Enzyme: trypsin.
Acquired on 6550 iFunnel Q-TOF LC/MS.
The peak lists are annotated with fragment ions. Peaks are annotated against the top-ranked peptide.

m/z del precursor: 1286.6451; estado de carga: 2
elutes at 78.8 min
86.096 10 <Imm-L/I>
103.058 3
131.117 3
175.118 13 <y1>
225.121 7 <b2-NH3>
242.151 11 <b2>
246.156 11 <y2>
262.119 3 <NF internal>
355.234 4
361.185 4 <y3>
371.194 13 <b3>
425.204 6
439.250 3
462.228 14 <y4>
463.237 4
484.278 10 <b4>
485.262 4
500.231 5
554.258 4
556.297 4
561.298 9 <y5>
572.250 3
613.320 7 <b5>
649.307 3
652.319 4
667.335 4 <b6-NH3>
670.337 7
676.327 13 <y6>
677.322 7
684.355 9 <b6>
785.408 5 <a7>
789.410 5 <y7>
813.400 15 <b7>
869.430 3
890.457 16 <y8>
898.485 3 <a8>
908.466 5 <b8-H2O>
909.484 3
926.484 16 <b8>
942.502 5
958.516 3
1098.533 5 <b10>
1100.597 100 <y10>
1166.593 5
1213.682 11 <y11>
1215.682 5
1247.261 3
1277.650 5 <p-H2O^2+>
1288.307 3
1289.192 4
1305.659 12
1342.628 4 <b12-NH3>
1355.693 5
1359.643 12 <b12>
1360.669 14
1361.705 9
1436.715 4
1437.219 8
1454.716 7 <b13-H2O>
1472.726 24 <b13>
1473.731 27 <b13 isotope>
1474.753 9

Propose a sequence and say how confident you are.
LQELEAELGDNFIPLTLDVTDAR (confident)

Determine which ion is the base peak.
The ion at m/z 1100.597 is y10, corresponding to the last 10 residues (PLTLDVTDAR), charge 1+.

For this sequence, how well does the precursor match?
The computed m/z is 1286.6607; the error is therefore -12.1 ppm.

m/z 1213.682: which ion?
m/z 1213.682 is labelled y11, which refers to the last 11 residues (IPLTLDVTDAR), charge 1+.

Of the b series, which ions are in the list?
b2, b3, b4, b5, b6, b7, b8, b10, b12 and b13.